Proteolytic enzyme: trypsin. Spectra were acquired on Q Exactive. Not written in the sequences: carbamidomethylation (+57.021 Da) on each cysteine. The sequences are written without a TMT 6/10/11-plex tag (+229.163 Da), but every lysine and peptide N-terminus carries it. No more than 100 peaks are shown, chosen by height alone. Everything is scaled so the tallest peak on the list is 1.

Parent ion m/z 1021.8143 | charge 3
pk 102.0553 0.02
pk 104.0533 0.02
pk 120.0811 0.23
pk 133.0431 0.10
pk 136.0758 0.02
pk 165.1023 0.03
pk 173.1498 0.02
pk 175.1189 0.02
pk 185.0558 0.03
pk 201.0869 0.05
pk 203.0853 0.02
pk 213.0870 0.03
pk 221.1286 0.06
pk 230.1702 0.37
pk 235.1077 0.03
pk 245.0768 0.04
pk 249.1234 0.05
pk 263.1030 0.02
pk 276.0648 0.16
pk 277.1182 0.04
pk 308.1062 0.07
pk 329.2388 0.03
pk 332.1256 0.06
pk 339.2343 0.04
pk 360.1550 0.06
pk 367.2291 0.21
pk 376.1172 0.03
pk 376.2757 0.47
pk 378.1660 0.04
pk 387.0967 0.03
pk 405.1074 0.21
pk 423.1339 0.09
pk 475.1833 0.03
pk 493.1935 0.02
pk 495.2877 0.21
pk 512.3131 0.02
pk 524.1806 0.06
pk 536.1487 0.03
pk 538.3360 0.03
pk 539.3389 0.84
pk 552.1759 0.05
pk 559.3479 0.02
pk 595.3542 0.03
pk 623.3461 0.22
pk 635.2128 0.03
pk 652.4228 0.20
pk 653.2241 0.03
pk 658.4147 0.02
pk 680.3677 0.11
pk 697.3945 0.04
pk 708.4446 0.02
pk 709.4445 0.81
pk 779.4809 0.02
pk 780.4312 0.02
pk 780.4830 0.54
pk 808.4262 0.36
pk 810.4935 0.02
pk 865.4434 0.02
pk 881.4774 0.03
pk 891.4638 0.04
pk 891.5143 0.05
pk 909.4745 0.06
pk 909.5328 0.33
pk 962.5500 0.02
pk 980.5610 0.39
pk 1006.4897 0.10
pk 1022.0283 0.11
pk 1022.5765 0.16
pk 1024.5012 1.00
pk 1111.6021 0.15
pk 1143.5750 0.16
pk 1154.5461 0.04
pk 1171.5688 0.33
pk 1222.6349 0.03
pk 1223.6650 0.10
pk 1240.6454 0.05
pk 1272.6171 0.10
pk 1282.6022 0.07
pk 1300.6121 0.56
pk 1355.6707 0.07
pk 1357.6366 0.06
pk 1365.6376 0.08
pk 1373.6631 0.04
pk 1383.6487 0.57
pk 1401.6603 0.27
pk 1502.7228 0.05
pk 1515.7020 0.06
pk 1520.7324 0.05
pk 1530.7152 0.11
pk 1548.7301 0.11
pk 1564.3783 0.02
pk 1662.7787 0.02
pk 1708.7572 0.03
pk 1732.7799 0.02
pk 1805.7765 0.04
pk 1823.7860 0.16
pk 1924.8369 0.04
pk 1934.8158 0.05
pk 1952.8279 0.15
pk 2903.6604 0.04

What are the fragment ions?
376.28 is y1, 539.34 is y2, 652.42 is y3, 709.44 is y4, 780.48 is y5, 909.53 is y6, 980.56 is y7, 1111.60 is y8, 1240.65 is y9, 1355.67 is y10, 1515.70 is y11, 1662.78 is y12, 367.23 is b1, 495.29 is b2, 623.35 is b3, 680.37 is b4, 808.43 is b5, 909.47 is b6, 1024.50 is b7, 1171.57 is b8, 1300.61 is b9, 1401.66 is b10, 1548.73 is b11, 1708.76 is b12, 1823.79 is b13, 1952.83 is b14, 891.51 is y6-H2O, 962.55 is y7-H2O, 1222.63 is y9-H2O, 891.46 is b6-H2O, 1006.49 is b7-H2O, 1154.55 is b8-NH3, 1282.60 is b9-H2O, 1383.65 is b10-H2O, 1530.72 is b11-H2O, 1805.78 is b13-H2O, 1934.82 is b14-H2O, 339.23 is a1, 595.35 is a3, 780.43 is a5, 881.48 is a6, 1143.58 is a8, 1272.62 is a9, 1373.66 is a10, 1520.73 is a11, 1924.84 is a14, 201.09 is internal-AE, 203.09 is internal-MA, 221.13 is internal-TF-CO, 235.11 is internal-DF-CO, 245.08 is internal-DE, 249.12 is internal-TF, 263.10 is internal-DF, 276.06 is internal-CD, 277.12 is internal-FE, 308.11 is internal-FC, 332.13 is internal-EMA, 360.16 is internal-FET-H2O, 376.12 is internal-DEM, 378.17 is internal-FET, 387.10 is internal-CDE-H2O, 405.11 is internal-CDE, 423.13 is internal-FCD, 493.19 is internal-TDFE, 524.18 is internal-TFCD, 536.15 is internal-CDEM, 552.18 is internal-FCDE, 102.06 is immonium E, 104.05 is immonium M, 120.08 is immonium F, 133.04 is immonium C(cam), 136.08 is immonium Y, 230.17 is tag ion

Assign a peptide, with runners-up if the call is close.
HQQGQTDFETFCDEMAEAGIYK (prob. 99%)